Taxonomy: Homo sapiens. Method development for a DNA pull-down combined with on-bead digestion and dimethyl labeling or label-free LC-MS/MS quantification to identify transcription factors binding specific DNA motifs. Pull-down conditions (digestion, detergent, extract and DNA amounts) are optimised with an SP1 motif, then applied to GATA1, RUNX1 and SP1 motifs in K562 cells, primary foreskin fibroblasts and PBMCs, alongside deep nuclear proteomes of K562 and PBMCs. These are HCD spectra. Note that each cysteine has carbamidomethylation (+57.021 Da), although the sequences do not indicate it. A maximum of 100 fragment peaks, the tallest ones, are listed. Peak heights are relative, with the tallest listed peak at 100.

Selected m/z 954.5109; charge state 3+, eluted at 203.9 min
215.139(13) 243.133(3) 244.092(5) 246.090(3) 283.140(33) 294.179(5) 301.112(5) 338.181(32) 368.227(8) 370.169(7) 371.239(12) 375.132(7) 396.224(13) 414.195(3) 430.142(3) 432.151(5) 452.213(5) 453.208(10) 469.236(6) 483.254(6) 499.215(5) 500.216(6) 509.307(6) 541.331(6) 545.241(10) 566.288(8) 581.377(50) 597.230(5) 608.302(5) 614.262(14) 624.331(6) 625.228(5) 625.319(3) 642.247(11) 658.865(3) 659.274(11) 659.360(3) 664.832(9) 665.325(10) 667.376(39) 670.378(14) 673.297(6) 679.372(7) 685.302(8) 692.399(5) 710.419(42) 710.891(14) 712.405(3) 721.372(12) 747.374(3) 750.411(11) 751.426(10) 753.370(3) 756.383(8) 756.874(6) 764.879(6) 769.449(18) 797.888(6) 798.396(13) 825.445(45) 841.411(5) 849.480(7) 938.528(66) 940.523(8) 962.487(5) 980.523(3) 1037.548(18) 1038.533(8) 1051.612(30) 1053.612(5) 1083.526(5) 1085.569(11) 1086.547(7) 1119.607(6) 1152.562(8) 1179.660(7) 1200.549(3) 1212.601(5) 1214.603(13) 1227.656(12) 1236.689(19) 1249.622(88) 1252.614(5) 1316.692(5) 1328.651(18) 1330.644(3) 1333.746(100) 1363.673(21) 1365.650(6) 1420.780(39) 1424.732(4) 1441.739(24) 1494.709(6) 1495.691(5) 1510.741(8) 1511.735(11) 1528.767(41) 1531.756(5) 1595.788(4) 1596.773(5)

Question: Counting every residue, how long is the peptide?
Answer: It has 26 residues.

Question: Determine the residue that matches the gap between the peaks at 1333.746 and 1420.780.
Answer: For a gap of 87.034, the match is serine (S), with residue mass 87.032.

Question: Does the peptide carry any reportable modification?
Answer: None to report.

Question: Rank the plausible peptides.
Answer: KIGELEVGQMENISPGQIIDEPIRPV, almost certain, 99%

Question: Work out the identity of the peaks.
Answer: 215.139 = y2, 243.133 = internal-EL, 244.092 = internal-EN, 283.140 = internal-PGQ, 370.169 = internal-SPGQ, 371.239 = y3, 375.132 = internal-MEN, 396.224 = internal-PGQI, 509.307 = internal-PGQII, 541.331 = b5, 581.377 = y5, 624.331 = internal-PGQIID, 658.865 = y12-NH3++, 664.832 = b12++, 667.376 = y12++, 670.378 = b6, 692.399 = y6-H2O, 710.419 = y6, 710.891 = y13++, 721.372 = b13++, 751.426 = b7-H2O, 756.383 = b14-NH3++, 764.879 = b14++, 769.449 = b7, 825.445 = y7, 938.528 = y8, 962.487 = b18++, 1038.533 = y19-NH3++, 1051.612 = y9, 1085.569 = b10, 1152.562 = y21-NH3++, 1179.660 = y10, 1214.603 = b11, 1236.689 = y11, 1328.651 = b12, 1333.746 = y12, 1420.780 = y13, 1441.739 = b13, 1510.741 = b14-H2O, 1511.735 = b14-NH3, 1528.767 = b14
Another precursor seems to contribute: IGENMNPDGMVALLDYR, charge 2, m/z 954.46; its peaks: 338.181 = y2, 414.195 = b4, 453.208 = y3, 545.241 = b5, 679.372 = y5, 750.411 = y6, 849.480 = y7, 980.523 = y8, 1037.548 = y9, 1249.622 = y11, 1363.673 = y12, 1494.709 = y13